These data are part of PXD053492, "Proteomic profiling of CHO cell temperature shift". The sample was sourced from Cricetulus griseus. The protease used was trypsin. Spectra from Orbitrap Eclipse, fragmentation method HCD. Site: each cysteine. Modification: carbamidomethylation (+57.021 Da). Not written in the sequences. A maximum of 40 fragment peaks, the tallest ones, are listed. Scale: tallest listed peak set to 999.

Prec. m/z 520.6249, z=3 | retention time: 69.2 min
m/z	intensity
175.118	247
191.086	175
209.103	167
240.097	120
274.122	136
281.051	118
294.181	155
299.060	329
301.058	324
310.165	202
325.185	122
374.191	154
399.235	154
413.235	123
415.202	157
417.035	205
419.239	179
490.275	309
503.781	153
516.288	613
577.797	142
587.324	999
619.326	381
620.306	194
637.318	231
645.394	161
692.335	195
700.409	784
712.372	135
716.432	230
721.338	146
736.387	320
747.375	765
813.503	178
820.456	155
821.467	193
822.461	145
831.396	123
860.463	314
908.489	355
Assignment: HAPLAEQILAGNAVR
Reliability: high
Close rivals: none close
Molecular formula: C68H114N22O20
Calculated mass: 1558.8580 Da
Precursor error: -3.3 ppm
Bonds covered: 9 of 14
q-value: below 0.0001
Precursor neutral mass: 1558.853 Da
Residues the ladder does not order: H1-A2, P3-L4, G11-V14
Identified fragments: 175.12 y1, 209.10 b2, 310.17 b6^2, 374.19 b7^2, 419.24 b4, 490.28 b5, 516.29 y5, 587.32 y6, 619.33 b6, 700.41 y7, 747.38 b7, 813.50 y8, 860.46 b8